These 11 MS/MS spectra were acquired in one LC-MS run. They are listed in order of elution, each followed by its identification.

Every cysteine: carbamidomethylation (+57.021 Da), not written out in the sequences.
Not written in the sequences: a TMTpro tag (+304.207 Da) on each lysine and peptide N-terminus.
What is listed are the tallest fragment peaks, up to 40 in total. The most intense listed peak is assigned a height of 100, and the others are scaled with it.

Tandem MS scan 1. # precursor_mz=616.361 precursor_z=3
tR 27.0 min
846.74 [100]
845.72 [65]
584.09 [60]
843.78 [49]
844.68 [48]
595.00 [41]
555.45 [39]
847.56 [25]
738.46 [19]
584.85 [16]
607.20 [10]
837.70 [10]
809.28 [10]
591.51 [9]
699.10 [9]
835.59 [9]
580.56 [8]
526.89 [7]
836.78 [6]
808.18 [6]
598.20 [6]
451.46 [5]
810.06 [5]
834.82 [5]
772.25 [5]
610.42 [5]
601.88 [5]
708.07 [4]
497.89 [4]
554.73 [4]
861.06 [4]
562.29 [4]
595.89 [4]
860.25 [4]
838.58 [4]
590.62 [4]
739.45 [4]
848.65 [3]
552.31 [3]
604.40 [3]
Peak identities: 451.46 = y1 | 555.45 = b4++ | 580.56 = y2 | 584.09 = b5++ | 699.10 = b7++ or y7-H2O++ | 708.07 = y7++ | 738.46 = y4 | 739.45 = y4 13C | 835.59 = y5-H2O
First choice: QEKDGTEK - 90%
PTMs: only the fixed ones
Backbone bonds with an ion: 5 of 7

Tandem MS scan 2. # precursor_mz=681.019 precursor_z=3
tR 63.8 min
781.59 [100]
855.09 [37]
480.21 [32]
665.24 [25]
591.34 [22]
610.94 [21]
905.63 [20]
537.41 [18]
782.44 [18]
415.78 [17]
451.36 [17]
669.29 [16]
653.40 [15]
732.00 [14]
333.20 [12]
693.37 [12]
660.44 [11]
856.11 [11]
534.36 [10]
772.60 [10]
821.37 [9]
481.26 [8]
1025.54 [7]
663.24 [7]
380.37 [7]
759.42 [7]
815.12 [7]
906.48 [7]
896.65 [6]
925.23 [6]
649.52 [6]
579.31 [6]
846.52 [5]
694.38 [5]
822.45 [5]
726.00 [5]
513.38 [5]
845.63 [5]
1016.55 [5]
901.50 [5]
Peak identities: 333.20 = y3 | 415.78 = b7++ | 451.36 = b8++ | 480.21 = y4 | 481.26 = y4 13C | 513.38 = y9++ | 537.41 = b10++ | 579.31 = y5 | 591.34 = b4 | 610.94 = b11++ | 660.44 = a5 | 693.37 = y6 | 694.38 = y6 13C | 726.00 = y14++ | 732.00 = b13++ | 759.42 = b6 | 772.60 = b14-H2O++ | 781.59 = b14++ | 821.37 = y7 | 822.45 = y7 13C | 855.09 = b15++ | 901.50 = b8 | 905.63 = b16++ | 1016.55 = b9 | 1025.54 = y9
First choice: ASGAPAAADGFQNVFTGR - 99%
PTMs: only the fixed ones
Backbone bonds with an ion: 12 of 17
Source protein: Formin-2 (FMN2, Q9NZ56)
Species: Homo sapiens

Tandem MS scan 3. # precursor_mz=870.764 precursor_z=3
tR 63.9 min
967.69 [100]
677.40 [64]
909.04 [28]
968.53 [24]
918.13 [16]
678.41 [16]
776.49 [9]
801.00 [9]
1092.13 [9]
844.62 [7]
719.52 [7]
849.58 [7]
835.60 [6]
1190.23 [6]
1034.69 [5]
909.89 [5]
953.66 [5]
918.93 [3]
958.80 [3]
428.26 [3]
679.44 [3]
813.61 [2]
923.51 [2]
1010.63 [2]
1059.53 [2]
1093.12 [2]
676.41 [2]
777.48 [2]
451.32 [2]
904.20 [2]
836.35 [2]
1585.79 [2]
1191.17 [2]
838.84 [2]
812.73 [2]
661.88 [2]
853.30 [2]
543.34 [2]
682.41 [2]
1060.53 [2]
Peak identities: 451.32 = y1 | 543.34 = b2 | 677.40 = y3 | 678.41 = y3 13C | 719.52 = b9++ | 776.49 = y4 | 777.48 = y4 13C | 801.00 = b10++ | 835.60 = b11-H2O++ | 844.62 = b11++ | 909.04 = b12-H2O++ | 918.13 = b12++ | 923.51 = y5 | 967.69 = b13++ | 1010.63 = y6 | 1034.69 = y14++
First choice: THNNDCYLDYSFVPEK - 99%
PTMs: only the fixed ones
Backbone bonds with an ion: 7 of 15
Source protein: Oxygen-regulated protein 1 (RP1, P56715)
Species: Homo sapiens

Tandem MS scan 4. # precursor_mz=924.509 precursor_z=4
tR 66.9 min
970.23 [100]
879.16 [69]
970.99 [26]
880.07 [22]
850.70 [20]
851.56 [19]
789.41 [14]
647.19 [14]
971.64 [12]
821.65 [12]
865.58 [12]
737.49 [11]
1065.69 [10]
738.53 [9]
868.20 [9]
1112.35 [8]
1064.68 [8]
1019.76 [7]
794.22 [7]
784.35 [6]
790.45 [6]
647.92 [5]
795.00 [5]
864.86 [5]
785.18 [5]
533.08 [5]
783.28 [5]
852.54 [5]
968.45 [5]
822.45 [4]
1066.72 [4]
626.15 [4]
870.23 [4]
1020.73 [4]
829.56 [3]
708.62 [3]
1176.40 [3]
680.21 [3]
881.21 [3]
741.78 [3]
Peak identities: 647.19 = y14+++ | 708.62 = y9++ | 789.41 = b4 | 790.45 = b4 13C | 821.65 = y11++ | 879.16 = b14++ | 970.23 = y14++ | 1019.76 = y15++ | 1112.35 = y17++ | 1176.40 = y18++
First choice: ENLQPQSSGVQGQVPISPEPLQRPEMLK - 90%
PTMs: only the fixed ones
Backbone bonds with an ion: 7 of 27
Source protein: CUE domain-containing protein 2 (CUEDC2, Q9H467)
Species: Homo sapiens

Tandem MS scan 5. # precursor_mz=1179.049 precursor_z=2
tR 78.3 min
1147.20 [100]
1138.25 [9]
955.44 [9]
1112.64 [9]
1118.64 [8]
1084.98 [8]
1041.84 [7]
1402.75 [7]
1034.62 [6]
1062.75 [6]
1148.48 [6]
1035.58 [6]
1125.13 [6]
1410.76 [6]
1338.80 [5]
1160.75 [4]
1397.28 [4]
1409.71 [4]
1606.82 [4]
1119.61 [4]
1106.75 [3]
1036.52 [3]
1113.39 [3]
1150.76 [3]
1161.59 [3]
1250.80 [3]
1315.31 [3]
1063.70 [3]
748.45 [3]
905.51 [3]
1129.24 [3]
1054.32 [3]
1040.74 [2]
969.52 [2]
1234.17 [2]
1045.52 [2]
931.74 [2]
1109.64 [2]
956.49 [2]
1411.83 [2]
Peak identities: 748.45 = y6 | 955.44 = b5 | 956.49 = b5 13C | 1040.74 = y8 | 1402.75 = y11
First choice: CQCSDSQM[+15.9949]YEIFSIIR - 90%
PTMs: oxidation on M8
Backbone bonds with an ion: 3 of 15
Source protein: Dihydropyrimidinase-related protein 4 (DPYSL4, O14531)
Species: Homo sapiens

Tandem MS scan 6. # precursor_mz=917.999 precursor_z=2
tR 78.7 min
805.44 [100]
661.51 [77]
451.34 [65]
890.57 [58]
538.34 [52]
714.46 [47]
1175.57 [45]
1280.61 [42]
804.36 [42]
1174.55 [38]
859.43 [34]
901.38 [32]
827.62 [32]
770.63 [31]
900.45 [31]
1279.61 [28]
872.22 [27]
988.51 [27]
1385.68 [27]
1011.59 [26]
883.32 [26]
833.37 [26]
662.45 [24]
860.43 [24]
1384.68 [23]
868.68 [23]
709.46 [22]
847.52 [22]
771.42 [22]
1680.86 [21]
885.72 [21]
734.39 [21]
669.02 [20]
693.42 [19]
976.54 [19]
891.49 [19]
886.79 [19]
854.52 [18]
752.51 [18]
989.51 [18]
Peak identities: 451.34 = y1 | 661.51 = y3 | 662.45 = y3 13C | 847.52 = y4 | 859.43 = b4 | 860.43 = b4 13C | 976.54 = y5 | 988.51 = b5 | 989.51 = b5 13C | 1174.55 = b6 | 1384.68 = b8
First choice: EFYDEWPIK - 98%
PTMs: only the fixed ones
Backbone bonds with an ion: 4 of 8
Source protein: Cone cGMP-specific 3',5'-cyclic phosphodiesterase subunit alpha' (PDE6C, P51160)
Species: Homo sapiens

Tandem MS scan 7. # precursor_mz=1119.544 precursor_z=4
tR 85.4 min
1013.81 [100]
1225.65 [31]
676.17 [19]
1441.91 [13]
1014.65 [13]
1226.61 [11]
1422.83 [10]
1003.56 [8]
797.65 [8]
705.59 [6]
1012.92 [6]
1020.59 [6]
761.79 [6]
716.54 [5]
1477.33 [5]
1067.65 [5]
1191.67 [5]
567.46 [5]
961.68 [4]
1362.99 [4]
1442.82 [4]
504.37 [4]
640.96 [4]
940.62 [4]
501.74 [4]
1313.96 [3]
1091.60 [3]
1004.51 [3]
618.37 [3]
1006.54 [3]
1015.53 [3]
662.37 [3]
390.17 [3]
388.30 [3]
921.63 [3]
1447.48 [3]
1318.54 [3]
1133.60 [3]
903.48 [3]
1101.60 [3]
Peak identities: 390.17 = y4 | 618.37 = y6 | 662.37 = b3 | 903.48 = b6-H2O | 921.63 = b6 | 961.68 = y24+++ | 1003.56 = y11 | 1004.51 = y11 13C | 1013.81 = b13++ | 1020.59 = b7 | 1133.60 = b8 | 1191.67 = b16++ | 1225.65 = y23++ | 1441.91 = y24++
First choice: DLETGTVLFEIAKPCVSDQEEDEEEGGGDVDISAGR - 90%
PTMs: only the fixed ones
Backbone bonds with an ion: 10 of 35
Source protein: Protein unc-119 homolog B (UNC119B, A6NIH7)
Species: Homo sapiens

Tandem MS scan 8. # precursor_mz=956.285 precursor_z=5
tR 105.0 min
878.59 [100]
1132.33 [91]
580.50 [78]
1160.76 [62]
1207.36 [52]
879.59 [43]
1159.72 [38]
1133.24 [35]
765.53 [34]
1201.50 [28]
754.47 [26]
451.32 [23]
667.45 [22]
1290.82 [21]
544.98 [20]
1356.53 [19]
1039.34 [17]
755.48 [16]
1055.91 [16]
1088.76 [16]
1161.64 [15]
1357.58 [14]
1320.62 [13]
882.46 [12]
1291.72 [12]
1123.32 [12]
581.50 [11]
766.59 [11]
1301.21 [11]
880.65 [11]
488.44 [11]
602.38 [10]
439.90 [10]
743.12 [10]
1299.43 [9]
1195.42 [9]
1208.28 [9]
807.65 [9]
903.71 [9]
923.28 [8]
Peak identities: 439.90 = b5++ | 451.32 = y1 | 488.44 = b6++ | 544.98 = b7++ | 580.50 = y2 | 581.50 = y2 13C | 602.38 = b3 | 667.45 = y3 | 743.12 = b11++ | 754.47 = y4 | 755.48 = y4 13C | 765.53 = b4 | 766.59 = b4 13C | 878.59 = b5 | 879.59 = b5 13C | 882.46 = y6 | 1088.76 = b7 | 1123.32 = y19-H2O++ | 1132.33 = y19++ | 1159.72 = b8 | 1160.76 = y20++ | 1290.82 = y22++
First choice: ALLYLPIAPEVEDPEENPYGPPPDAVQTSLMDEGASSEK - 90%
PTMs: only the fixed ones
Backbone bonds with an ion: 15 of 38
Source protein: Retinoblastoma-binding protein 5 (RBBP5, Q15291)
Species: Homo sapiens

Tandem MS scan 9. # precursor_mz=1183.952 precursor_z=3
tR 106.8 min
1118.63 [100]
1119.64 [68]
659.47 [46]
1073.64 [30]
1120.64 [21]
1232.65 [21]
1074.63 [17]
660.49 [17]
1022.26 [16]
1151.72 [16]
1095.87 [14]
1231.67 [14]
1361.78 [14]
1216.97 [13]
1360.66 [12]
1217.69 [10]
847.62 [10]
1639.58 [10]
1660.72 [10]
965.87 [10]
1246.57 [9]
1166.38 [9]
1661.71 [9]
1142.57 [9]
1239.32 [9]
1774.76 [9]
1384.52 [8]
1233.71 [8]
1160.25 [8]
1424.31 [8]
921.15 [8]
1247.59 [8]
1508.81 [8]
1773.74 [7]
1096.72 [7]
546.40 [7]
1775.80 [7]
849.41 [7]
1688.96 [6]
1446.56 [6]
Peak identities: 546.40 = b2 | 659.47 = b3 | 660.49 = b3 13C | 849.41 = y7 | 965.87 = b15++ | 1022.26 = b16++ | 1073.64 = b7 | 1074.63 = b7 13C | 1095.87 = b17++ | 1118.63 = y10 | 1119.64 = y10 13C | 1160.25 = b18++ | 1216.97 = b19++ | 1231.67 = y11 | 1239.32 = y22++ | 1360.66 = y12 | 1446.56 = y26++
First choice: QLLPESTPAGNQEMELFELPATYEIGIVR - 90%
PTMs: only the fixed ones
Backbone bonds with an ion: 9 of 28
Source protein: Polyamine-transporting ATPase 13A3 (ATP13A3, Q9H7F0)
Species: Homo sapiens

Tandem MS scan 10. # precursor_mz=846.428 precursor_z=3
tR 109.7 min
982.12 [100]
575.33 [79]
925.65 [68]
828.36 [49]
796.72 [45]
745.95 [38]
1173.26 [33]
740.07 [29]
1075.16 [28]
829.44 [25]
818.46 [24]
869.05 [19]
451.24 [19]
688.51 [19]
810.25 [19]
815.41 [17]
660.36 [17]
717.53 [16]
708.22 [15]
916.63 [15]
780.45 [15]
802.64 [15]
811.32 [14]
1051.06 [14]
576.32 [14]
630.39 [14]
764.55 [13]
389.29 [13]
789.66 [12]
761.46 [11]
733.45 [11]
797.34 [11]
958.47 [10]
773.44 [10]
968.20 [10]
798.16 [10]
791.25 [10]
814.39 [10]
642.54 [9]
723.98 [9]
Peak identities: 389.29 = y3 | 575.33 = y4 | 576.32 = y4 13C | 630.39 = b3 | 688.51 = y5 | 717.53 = b4 | 745.95 = b10++ | 802.64 = b11-H2O++ | 869.05 = b12++ | 916.63 = y7 | 925.65 = b13++ | 958.47 = b6 | 982.12 = b14++ | 1075.16 = b15++ | 1173.26 = b17-H2O++
First choice: DPLSQLCENEMDLIWTLR - 90%
PTMs: only the fixed ones
Backbone bonds with an ion: 9 of 17
Source protein: Phosphatidylinositol 4,5-bisphosphate 3-kinase catalytic subunit beta isoform (PIK3CB, P42338)
Species: Homo sapiens

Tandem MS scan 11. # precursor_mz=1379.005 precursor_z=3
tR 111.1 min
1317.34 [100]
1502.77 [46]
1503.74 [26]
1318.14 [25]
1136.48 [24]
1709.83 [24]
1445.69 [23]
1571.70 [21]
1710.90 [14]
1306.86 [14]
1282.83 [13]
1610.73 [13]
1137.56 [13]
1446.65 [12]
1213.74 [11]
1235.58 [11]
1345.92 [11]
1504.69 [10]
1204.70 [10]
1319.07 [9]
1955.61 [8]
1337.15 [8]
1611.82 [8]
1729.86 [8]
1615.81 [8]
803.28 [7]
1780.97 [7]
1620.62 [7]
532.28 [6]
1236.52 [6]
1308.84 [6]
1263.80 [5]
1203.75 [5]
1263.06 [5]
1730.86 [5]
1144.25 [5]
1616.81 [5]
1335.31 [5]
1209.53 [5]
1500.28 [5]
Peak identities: 1136.48 = y9 | 1137.56 = y9 13C | 1144.25 = b18-H2O++ | 1203.75 = b19++ | 1204.70 = b8 or y21-H2O++ | 1213.74 = y21++ | 1235.58 = y10 | 1236.52 = y10 13C | 1263.06 = y22++ | 1317.34 = b21++ | 1345.92 = b22++ | 1445.69 = y12 | 1446.65 = y12 13C | 1500.28 = b25++ | 1502.77 = y13 | 1503.74 = y13 13C | 1610.73 = b12 | 1611.82 = b12 13C | 1615.81 = y14 | 1616.81 = y14 13C | 1709.83 = b13 | 1710.90 = b13 13C | 1729.86 = y15 | 1730.86 = y15 13C | 1780.97 = b14
First choice: LNVDSNEQGSYVVAM[+15.9949]ETFTNLGPIVDMCVVDLER - 90%
PTMs: oxidation on M15
Backbone bonds with an ion: 9 of 33
Source protein: DNA damage-binding protein 1 (DDB1, Q16531)
Species: Homo sapiens

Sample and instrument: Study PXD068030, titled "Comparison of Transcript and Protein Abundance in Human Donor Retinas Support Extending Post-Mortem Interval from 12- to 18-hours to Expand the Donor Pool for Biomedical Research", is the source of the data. The sample is from Homo sapiens. The study tested whether extending the post-mortem interval from 12 to 18 hours changes transcript and protein abundance in human donor retinas. Paired eyes from 7 donors were used: the right eye retina was preserved at 12 hours and the left eye at 18 hours. Proteins were measured by TMTpro 16-plex quantitative proteomics, with all samples in one multiplex split into high-pH fractions. Retina punches were lysed in SDS/TEAB by bead beating and sonication, then S-Trap trypsin digested and TMTpro 16-plex labelled. The mixture was split into 20 online high-pH fractions, then run on low-pH 140-min RP LC on an Orbitrap Eclipse with SPS-MS3. Recorded for this sample: material: retina (macular punch inferior to fovea); mixed in multiplex: post-mortem interval 12 h and 18 h, 7 donors; fraction: high pH fraction 26% acetonitrile. Cleaved with trypsin. Fragmentation by CID; spectra measured on Orbitrap Eclipse. Expect fragment mass errors of up to 0.5 m/z.